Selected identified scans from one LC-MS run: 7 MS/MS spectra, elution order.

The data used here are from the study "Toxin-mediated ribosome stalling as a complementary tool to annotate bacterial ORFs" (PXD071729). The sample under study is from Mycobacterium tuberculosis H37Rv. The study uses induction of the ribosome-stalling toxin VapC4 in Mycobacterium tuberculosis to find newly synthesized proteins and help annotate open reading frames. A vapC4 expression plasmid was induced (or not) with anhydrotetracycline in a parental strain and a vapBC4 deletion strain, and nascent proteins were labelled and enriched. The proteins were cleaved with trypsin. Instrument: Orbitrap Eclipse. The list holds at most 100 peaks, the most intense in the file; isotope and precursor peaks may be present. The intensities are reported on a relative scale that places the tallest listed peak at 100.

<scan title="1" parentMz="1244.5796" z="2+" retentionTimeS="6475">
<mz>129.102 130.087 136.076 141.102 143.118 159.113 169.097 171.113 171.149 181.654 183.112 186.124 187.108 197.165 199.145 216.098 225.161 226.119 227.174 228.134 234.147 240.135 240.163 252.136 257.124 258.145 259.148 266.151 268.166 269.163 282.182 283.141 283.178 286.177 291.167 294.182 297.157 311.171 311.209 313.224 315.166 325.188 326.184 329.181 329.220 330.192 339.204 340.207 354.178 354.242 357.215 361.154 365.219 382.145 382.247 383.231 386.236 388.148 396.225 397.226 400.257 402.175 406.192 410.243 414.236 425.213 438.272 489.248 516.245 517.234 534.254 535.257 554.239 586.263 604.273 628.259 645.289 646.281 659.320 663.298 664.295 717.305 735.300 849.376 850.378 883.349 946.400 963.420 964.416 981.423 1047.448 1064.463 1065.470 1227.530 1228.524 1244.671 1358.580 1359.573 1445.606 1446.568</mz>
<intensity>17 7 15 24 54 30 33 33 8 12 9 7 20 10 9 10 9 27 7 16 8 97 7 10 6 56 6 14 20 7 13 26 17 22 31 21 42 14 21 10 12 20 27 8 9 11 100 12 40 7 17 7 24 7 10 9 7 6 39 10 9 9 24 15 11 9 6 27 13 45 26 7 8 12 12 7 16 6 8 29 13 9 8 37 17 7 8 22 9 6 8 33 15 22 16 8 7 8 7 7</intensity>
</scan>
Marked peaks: y2 +SK = 234.147, y3 +G = 291.167, y4 +D = 406.192, y5 +Q = 534.254, y6 +E = 663.298, y7 +W = 849.376, y8 +N = 963.420, y9 +T = 1064.463, y10 +Y = 1227.530, y11 +M = 1358.580, y12 +S = 1445.606, y18++ = 981.423, b2 +GI = 171.113, b3 +S = 258.145, b4 +V = 357.215, y1-H2O = 129.102, y1-NH3 = 130.087, y5-H2O = 516.245, y6-H2O = 645.289, y8-NH3 = 946.400, y9-NH3 = 1047.448, b3-H2O = 240.135, b4-H2O = 339.204, b5-H2O = 438.272, a2 = 143.118, a4 = 329.220, int AP-CO = 141.102, int SV-CO = 159.113, int AP = 169.097, int VV-CO = 171.149, int SV = 187.108, int VV = 199.145, int TN = 216.098, int PAG = 226.119, int AGGA = 257.124, int VAP = 268.166, int PAGG = 283.141, int SVV = 286.177, int APAG = 297.157, int PAGGA = 354.178, int YSM = 382.145, int QDGS = 388.148, int TNW = 402.175, immonium Y = 136.076, b3 13C = 259.148, b4-H2O 13C = 340.207, y5 13C = 535.257, y7 13C = 850.378, y8 13C = 964.416, y9 13C = 1065.470, y10 13C = 1228.524, y11 13C = 1359.573
Possible sequences: {"GISVVAPAGGAYSMYTNWEQDGSK": "99%"}
Modifications: none; Elemental formula: C109H162N28O37S; Intensity explained: 65%; Order not fixed by the main ion series: G1-I2, V5-A6, P7-Y12, S23-K24

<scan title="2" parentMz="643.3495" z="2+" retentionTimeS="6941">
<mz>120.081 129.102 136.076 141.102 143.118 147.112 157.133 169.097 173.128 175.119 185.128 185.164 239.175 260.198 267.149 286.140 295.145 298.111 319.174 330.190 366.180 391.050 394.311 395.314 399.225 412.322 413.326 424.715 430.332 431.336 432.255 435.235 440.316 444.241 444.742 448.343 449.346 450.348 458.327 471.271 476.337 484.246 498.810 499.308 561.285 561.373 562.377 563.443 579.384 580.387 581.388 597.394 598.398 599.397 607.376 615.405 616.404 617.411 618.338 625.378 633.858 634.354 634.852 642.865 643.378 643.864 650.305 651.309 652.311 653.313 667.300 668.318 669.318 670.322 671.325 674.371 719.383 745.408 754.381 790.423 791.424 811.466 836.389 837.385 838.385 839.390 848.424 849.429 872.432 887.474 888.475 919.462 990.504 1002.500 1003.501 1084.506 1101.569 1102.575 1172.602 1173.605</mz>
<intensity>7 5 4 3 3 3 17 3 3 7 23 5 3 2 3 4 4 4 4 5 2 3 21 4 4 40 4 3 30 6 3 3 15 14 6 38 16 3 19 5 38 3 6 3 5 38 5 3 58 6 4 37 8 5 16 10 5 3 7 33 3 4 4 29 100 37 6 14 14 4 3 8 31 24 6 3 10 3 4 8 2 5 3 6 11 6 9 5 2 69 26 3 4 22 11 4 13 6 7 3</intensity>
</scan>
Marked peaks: y1 +R = 175.119, y3 +GS = 319.174, y4 +L = 432.255, y5 +W = 618.338, y6 +T = 719.383, y7 +A = 790.423, y8 +P = 887.474, y8++ = 444.241, y9 +D = 1002.500, y10 +V = 1101.569, y11 +A = 1172.602, b2 +IA = 185.128, b4 +VD = 399.225, y8-H2O++ = 435.235, a2 = 157.133, int AVD = 286.140, y8++ 13C = 444.742, y7 13C = 791.424, y8 13C = 888.475, y9 13C = 1003.501, y10 13C = 1102.575, y11 13C = 1173.605
Possible sequences: {"IAVDPATWLGSR": "99%"}
Modifications: none; Elemental formula: C58H92N16O17; Intensity explained: 23%; Order not fixed by the main ion series: G10-S11

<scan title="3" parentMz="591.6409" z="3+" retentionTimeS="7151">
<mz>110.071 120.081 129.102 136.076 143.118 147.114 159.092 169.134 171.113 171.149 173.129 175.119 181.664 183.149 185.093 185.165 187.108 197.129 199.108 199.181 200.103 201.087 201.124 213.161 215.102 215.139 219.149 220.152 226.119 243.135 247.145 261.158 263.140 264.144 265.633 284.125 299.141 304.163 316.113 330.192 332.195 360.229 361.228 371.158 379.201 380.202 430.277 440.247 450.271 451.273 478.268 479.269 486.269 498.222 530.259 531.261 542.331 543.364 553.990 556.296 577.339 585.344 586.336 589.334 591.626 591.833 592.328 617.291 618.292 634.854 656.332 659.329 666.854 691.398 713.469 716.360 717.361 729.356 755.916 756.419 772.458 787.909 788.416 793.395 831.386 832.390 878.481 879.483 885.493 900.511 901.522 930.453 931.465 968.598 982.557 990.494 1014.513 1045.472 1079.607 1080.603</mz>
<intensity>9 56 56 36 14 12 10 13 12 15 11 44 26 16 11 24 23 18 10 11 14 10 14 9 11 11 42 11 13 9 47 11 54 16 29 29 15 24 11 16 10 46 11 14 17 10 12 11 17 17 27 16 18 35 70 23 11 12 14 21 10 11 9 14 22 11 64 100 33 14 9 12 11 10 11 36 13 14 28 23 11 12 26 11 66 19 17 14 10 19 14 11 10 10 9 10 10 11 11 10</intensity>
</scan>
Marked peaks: y1 +R = 175.119, y2 +E = 304.163, y4 +PE = 530.259, y4++ = 265.633, y5 +S = 617.291, y6 +V = 716.360, y7 +D = 831.386, y8 +V = 930.453, y9 +D = 1045.472, b2 +VF = 247.145, b3 +L = 360.229, b5-H2O = 542.331, a2 = 219.149, int PAD = 284.125, int SPAD = 371.158, int PADVD = 498.222, immonium F = 120.081, a2 13C = 220.152, y4 13C = 531.261, y5 13C = 618.292, y6 13C = 717.361, y7 13C = 832.390
Possible sequences: {"VFLLSPADVDVSPEER": "99%"}
Modifications: none; Elemental formula: C79H125N19O27; Intensity explained: 38%; Order not fixed by the main ion series: V1-F2, L4-A7, P13-E14

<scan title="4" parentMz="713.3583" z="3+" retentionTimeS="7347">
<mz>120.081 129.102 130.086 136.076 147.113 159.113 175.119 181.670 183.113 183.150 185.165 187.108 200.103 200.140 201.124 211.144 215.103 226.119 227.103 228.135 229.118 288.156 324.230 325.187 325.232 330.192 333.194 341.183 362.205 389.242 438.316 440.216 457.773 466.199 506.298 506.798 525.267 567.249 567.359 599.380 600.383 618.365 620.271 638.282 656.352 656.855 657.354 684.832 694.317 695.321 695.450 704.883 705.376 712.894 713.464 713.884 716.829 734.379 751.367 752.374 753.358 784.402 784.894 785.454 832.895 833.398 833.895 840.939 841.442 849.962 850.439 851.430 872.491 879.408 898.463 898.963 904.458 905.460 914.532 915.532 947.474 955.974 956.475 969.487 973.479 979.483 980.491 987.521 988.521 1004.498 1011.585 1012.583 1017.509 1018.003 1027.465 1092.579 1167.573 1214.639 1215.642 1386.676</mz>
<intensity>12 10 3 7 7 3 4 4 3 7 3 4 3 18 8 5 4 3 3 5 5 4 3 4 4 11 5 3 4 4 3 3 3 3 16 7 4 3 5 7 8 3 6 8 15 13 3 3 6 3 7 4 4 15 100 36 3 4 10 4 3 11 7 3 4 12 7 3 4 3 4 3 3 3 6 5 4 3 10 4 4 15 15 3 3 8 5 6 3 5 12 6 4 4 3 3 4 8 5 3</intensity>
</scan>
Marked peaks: y1 +K = 147.113, y3 +TN = 362.205, y4 +Y = 525.267, y13++ = 784.402, y14++ +I = 840.939, y15++ +D = 898.463, y16++ +D = 955.974, b2 +NL = 228.135, y1-H2O = 129.102, y1-NH3 = 130.086, y16-NH3++ = 947.474, a2 = 200.140, immonium Y = 136.076, y14++ 13C = 841.442, y15++ 13C = 898.963, y16++ 13C = 956.475
Possible sequences: {"NLDDITTDEIRDIVYTNK": "99%"}
Modifications: none; Elemental formula: C91H148N24O35; Intensity explained: 17%; Order not fixed by the main ion series: N1-L2, T6-V14, T16-N17

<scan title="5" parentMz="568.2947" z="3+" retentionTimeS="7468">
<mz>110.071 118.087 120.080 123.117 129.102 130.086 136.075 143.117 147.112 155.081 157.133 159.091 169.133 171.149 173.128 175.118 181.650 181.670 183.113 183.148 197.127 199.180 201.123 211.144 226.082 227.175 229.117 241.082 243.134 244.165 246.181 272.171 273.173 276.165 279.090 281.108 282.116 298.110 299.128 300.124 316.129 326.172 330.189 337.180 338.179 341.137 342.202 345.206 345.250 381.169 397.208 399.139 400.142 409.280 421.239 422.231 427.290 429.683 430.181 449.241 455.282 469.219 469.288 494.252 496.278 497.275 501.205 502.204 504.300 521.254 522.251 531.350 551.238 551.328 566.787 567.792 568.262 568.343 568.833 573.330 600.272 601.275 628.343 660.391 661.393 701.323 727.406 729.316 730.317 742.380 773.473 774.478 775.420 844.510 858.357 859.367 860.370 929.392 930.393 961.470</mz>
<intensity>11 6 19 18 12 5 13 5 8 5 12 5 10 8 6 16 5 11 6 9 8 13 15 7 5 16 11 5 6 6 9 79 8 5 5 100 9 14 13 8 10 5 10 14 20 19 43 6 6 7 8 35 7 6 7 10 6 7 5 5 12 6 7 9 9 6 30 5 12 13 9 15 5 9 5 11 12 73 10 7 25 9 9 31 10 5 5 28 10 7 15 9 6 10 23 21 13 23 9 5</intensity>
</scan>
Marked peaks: y1 +R = 175.118, y2 +P = 272.171, y6 = 628.343, y7 +N = 742.380, b3 +WGH = 381.169, b4 +L = 494.252, b7 +PLA = 775.420, b9 +GE = 961.470, immonium H = 110.071, immonium W = 159.091, y2 13C = 273.173
Possible sequences: {"WGHLPLAGENGAIDPR": "90%"}
Modifications: none; Elemental formula: C76H115N23O22; Intensity explained: 12%; Order not fixed by the main ion series: W1-H3, P5-A7, G8-E9, G11-D14
Likely also present: NRDDVEEALESVVVK (3+), giving y1 = 147.112, y2 = 246.181, y3 = 345.250, b4 = 501.205, y5 = 531.350, b5 = 600.272, y6 = 660.391, b6 = 729.316, y7 = 773.473, y8 = 844.510, b7 = 858.357, b8 = 929.392

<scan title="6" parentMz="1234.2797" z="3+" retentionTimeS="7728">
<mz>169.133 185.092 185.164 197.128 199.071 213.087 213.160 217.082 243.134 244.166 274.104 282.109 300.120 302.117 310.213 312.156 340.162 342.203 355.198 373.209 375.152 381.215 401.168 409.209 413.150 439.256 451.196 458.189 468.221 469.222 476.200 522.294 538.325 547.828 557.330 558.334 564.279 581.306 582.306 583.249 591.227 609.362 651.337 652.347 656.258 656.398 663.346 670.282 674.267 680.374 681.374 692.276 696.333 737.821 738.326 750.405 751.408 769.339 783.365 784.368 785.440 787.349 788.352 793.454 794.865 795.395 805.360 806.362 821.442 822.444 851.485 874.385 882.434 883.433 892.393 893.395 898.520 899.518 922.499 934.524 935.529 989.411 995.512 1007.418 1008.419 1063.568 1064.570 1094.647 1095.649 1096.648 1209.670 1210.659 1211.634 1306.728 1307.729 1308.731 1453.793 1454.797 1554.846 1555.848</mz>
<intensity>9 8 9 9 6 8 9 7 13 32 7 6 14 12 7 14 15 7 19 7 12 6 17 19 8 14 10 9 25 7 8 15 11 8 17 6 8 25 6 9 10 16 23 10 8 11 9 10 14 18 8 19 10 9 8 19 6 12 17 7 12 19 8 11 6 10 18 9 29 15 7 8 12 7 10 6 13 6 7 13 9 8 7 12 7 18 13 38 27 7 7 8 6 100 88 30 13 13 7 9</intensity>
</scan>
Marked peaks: y2 +PK = 244.166, y3 +E = 373.209, y5 +AI = 557.330, y6 +V = 656.398, y7 +E = 785.440, y8 +I = 898.520, y10 +PV = 1094.647, y10++ = 547.828, y11 +D = 1209.670, y12 +P = 1306.728, y13 +F = 1453.793, y14 +T = 1554.846, b2 +DT = 217.082, b5 +TTG = 476.200, b6 +D = 591.227, b7 +T = 692.276, b8 +L = 805.360, b9 +S = 892.393, b10 +D = 1007.418, y3-H2O = 355.198, b2-H2O = 199.071, b3-H2O = 300.120, b4-H2O = 401.168, b5-H2O = 458.189, b7-H2O = 674.267, b8-H2O = 787.349, b9-H2O = 874.385, b10-H2O = 989.411, int PV-CO = 169.133, int DP-CO = 185.092, int IV-CO = 185.164, int PV = 197.128, int DP = 213.087, int IV = 213.160, int LE = 243.134, int TGD = 274.104, int PVI = 310.213, int DPV = 312.156, int PNQ = 340.162, int VLE = 342.203, int TTGD = 375.152, int PDPV = 409.209, int PVIE = 439.256, int PNQQ = 468.221, int PDPVI = 522.294, int PVIEV = 538.325, int PNQQI = 581.306, int PVIEVA = 609.362, int PDPVIE = 651.337, int PNQQIV = 680.374, int PNQQ 13C = 469.222, y5 13C = 558.334, int PNQQI 13C = 582.306, int PNQQIV 13C = 681.374, b8-H2O 13C = 788.352, b8 13C = 806.362, b9 13C = 893.395, y8 13C = 899.518, b10 13C = 1008.419, y10 13C = 1095.649, y10 13C2 = 1096.648, y12 13C = 1307.729, y12 13C2 = 1308.731, y13 13C = 1454.797, y14 13C = 1555.848
Possible sequences: {"DTTTGDTLSDPNQQIVLESMTFPDPVIEVAIEPK": "99%"}
Modifications: none; Elemental formula: C161H258N38O59S; Intensity explained: 73%; Order not fixed by the main ion series: D1-T2, T3-G5, P11-M20, P25-V26, A30-I31, P33-K34

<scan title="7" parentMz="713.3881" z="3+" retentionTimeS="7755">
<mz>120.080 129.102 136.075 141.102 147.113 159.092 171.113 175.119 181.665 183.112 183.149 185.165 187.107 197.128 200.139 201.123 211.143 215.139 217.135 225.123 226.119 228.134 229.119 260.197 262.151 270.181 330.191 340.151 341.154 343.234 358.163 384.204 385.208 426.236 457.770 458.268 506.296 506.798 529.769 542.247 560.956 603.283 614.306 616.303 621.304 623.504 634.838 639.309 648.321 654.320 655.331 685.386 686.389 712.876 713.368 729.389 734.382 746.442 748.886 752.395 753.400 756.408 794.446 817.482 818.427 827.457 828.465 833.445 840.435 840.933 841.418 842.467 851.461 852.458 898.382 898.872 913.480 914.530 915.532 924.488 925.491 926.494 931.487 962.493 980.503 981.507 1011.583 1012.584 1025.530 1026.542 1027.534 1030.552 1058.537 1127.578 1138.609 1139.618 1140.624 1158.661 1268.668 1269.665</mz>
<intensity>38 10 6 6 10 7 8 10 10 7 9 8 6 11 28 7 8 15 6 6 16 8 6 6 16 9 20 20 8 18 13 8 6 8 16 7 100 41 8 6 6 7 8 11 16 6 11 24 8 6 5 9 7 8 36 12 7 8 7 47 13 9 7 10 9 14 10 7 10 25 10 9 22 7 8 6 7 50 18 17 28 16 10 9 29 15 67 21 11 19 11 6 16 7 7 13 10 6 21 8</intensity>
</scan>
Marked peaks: y1 +K = 147.113, y8 = 746.442, y9 +A = 817.482, y10 +P = 914.530, y10++ = 457.770, y11 +P = 1011.583, y11++ = 506.296, y12 +F = 1158.661, b6 = 639.309, b7 +I = 752.395, b8 +V = 851.461, b8++ = 426.236, b9 +E = 980.503, b10 +F = 1127.578, y1-H2O = 129.102, y2-H2O = 200.139, y2-NH3 = 201.123, y17-H2O++ = 827.457, b6-H2O = 621.304, b7-H2O = 734.382, b8-H2O = 833.445, b9-H2O = 962.493, int GI = 171.113, int TL-H2O = 197.128, int TL = 215.139, int PAG = 226.119, int VE = 229.119, immonium F = 120.080, y10++ 13C = 458.268, y11++ 13C = 506.798, b7 13C = 753.400, b8 13C = 852.458, y10 13C = 915.532, b9 13C = 981.507, y11 13C = 1012.584
Possible sequences: {"EHTVTAIVEFPPAGTLSGIAK": "99%"}
Modifications: none; Elemental formula: C97H156N24O30; Intensity explained: 51%; Order not fixed by the main ion series: E1-A6, G14-A20